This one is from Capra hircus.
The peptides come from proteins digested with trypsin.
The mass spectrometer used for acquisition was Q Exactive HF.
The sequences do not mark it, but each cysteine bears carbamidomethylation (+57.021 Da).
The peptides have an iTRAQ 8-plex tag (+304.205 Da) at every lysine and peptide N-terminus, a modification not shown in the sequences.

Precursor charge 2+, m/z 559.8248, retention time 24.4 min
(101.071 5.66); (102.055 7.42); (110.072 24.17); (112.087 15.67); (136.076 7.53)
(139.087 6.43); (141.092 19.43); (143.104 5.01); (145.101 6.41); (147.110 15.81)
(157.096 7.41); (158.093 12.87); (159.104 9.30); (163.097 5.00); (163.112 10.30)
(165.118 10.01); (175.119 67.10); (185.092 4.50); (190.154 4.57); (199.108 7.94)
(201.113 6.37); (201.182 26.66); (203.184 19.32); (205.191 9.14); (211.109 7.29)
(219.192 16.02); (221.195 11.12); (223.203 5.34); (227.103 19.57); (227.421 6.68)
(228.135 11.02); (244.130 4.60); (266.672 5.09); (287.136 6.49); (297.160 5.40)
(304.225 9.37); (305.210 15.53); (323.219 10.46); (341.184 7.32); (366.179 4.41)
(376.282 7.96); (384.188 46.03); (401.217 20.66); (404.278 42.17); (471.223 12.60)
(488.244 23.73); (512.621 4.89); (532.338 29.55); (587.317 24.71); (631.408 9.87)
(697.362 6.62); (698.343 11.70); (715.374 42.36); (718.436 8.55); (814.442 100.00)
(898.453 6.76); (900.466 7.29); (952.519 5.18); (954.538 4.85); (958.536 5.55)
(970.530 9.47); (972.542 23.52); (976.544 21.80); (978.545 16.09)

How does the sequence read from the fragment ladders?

Charge 2+ and m/z 559.8248 put the neutral mass of the precursor at 1117.635 Da.

For the y series, read from the C-terminus and start from water plus a proton (19.018):
y1 175.119: +156.101 = R
y3 401.217: +226.098 = a gap (could be E + P, in either order)
y4 488.244: +87.027 = S
y5 587.317: +99.073 = V
y6 715.374: +128.057 = Q
Subtracting the last y ion from MH+: 403.27 = V with the terminal +304.21

Series: b; read from: N-terminus; start: a proton (1.007):
b1 404.278: +403.271 = V with the terminal +304.21
b2 532.338: +128.060 = Q
b3 631.408: +99.070 = V
b4 718.436: +87.028 = S
Final b -> MH+ less water: 382.20 = an unassigned stretch

Sequence with mass gaps: VQVS{226.098}R.

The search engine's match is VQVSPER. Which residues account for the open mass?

226.098: PE, 226.095 by calculation
The whole peptide comes to 1117.640 Da, against 1117.635 measured.

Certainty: confident
Peaks accounted for: 101.07 (imm Q) | 102.06 (imm E) | 112.09 (imm R-NH3) | 158.09 (y1-NH3) | 175.12 (y1) | 287.14 (y2-NH3) | 305.21 (intact tag) | 376.28 (a1) | 384.19 (y3-NH3) | 401.22 (y3) | 404.28 (b1) | 471.22 (y4-NH3) | 488.24 (y4) | 532.34 (b2) | 587.32 (y5) | 631.41 (b3) | 697.36 (y6-H2O) | 698.34 (y6-NH3) | 715.37 (y6) | 718.44 (b4)